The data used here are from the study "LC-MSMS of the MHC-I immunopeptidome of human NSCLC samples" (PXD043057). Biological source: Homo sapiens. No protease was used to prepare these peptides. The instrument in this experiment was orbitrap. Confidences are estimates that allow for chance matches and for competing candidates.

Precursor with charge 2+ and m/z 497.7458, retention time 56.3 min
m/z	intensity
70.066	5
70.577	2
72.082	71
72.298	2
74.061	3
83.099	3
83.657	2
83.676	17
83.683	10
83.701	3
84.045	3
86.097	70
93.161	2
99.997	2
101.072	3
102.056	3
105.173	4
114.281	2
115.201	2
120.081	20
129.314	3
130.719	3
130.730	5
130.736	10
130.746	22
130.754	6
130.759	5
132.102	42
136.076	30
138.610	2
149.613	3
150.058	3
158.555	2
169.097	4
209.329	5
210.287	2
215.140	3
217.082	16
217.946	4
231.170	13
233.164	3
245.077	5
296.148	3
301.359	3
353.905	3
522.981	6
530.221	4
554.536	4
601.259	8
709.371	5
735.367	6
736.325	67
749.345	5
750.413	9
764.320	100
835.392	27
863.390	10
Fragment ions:
- imm. V, 72.082
- imm. E-H2O, 84.045
- imm. L/I, 86.097
- imm. E, 102.056
- y1, 132.102
- imm. Y, 136.076
- a2, 217.082
- y2, 231.170
- b2, 245.077
- b4, 530.221
- b5, 601.259
- a6, 736.325
- y6, 750.413
- b6, 764.320
- a7, 835.392
- b7, 863.390
Candidate: DEERAYVL, probability 99%
Mods: none
Elemental formula: C43H67N11O16
Calculated mass: 993.4767 Da
Matched intensity: 70%
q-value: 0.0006
Taxon: Homo sapiens
Observed mass: 993.477 Da
Residues the ladder does not order: D1-E2, E3-R4